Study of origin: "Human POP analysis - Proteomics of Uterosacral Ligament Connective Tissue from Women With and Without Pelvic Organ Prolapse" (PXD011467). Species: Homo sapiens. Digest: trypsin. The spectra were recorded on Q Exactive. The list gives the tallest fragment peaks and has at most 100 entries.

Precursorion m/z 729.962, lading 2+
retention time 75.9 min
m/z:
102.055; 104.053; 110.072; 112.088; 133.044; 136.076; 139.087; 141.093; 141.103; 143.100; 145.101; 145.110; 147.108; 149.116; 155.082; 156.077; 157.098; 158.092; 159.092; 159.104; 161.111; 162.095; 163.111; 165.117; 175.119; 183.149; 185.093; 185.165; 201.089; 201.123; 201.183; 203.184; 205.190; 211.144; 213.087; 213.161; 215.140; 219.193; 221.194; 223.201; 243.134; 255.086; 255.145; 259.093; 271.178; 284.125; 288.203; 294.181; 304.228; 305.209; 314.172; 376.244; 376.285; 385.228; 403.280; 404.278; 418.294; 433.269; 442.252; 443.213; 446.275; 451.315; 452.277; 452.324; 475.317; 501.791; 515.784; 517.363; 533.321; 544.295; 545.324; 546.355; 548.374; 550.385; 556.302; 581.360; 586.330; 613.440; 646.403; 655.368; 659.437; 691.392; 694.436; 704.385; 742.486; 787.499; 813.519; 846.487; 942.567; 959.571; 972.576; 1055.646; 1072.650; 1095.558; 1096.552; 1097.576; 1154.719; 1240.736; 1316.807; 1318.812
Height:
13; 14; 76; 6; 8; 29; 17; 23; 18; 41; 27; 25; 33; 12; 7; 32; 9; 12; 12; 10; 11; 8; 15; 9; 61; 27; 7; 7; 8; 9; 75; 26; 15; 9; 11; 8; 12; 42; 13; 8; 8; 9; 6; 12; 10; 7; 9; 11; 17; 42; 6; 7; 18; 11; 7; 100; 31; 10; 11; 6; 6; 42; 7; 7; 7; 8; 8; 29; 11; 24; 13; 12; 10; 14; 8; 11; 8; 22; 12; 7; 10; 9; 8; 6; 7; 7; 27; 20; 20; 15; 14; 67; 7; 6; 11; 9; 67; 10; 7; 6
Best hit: (itraq8)-VLEAELLVLR (99%)
Mods: an iTRAQ 8-plex tag on the N-terminus
Chemical formula: C60[13C]7H119N16[15N]O18
Theoretical neutral mass: 1457.9124 Da
Intensity explained: 27%
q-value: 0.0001
Source protein: Neurofilament light polypeptide (NEFL, P07196)
Location: 117-126
Protein's organism: Homo sapiens
Precursor neutral mass: 1457.909 Da
Order not fixed by the main ion series: none
Assignments:
immonium E 102.055
immonium R-17 112.088
y(1)-17 158.092
y(1) 175.119
y(2)-17 271.178
y(2) 288.203
int LEA 314.172
a(1) 376.285
b(1) 404.278
int LEAE 443.213
b(2) 517.363
y(5) 613.440
b(3) 646.403
y(6) 742.486
y(7) 813.519
b(5) 846.487
y(8) 942.567
b(6) 959.571
y(9) 1055.646
b(7) 1072.650